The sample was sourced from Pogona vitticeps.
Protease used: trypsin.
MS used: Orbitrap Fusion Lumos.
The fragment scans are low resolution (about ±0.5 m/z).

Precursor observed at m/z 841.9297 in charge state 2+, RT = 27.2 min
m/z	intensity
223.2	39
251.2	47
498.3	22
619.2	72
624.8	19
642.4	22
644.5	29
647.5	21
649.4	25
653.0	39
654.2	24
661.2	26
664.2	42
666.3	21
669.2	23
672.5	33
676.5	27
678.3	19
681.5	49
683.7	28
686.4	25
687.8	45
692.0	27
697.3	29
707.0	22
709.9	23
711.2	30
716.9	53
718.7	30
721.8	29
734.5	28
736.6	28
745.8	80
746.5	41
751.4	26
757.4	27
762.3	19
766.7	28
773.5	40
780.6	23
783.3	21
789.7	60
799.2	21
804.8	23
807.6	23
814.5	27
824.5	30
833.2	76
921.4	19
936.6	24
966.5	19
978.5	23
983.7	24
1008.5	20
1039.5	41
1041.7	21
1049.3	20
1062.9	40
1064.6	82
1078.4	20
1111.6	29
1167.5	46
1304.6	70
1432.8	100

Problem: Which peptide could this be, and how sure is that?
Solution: HIKHKYEKPAEESS - confident, 99%

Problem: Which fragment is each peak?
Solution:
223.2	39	a2
251.2	47	b2
498.3	22	b4-H2O
619.2	72	y6
624.8	19	?
642.4	22	?
644.5	29	b5
647.5	21	?
649.4	25	?
653.0	39	y11++
654.2	24	?
661.2	26	?
664.2	42	?
666.3	21	?
669.2	23	?
672.5	33	?
676.5	27	?
678.3	19	?
681.5	49	b11++
683.7	28	?
686.4	25	?
687.8	45	?
692.0	27	?
697.3	29	?
707.0	22	?
709.9	23	?
711.2	30	?
716.9	53	y12++
718.7	30	?
721.8	29	?
734.5	28	?
736.6	28	?
745.8	80	?
746.5	41	?
751.4	26	?
757.4	27	?
762.3	19	?
766.7	28	?
773.5	40	y13++
780.6	23	?
783.3	21	?
789.7	60	b13++
799.2	21	?
804.8	23	?
807.6	23	b6
814.5	27	?
824.5	30	?
833.2	76	parent-H2O++
921.4	19	?
936.6	24	b7
966.5	19	?
978.5	23	?
983.7	24	?
1008.5	20	?
1039.5	41	y9
1041.7	21	?
1049.3	20	?
1062.9	40	?
1064.6	82	b8
1078.4	20	?
1111.6	29	?
1167.5	46	y10
1304.6	70	y11
1432.8	100	y12

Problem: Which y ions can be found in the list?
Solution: y6, y9, y10, y11, y12 and y13.

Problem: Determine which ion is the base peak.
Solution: m/z 1432.8, ion y12, the last 12 residues (KHKYEKPAEESS), charge 1+.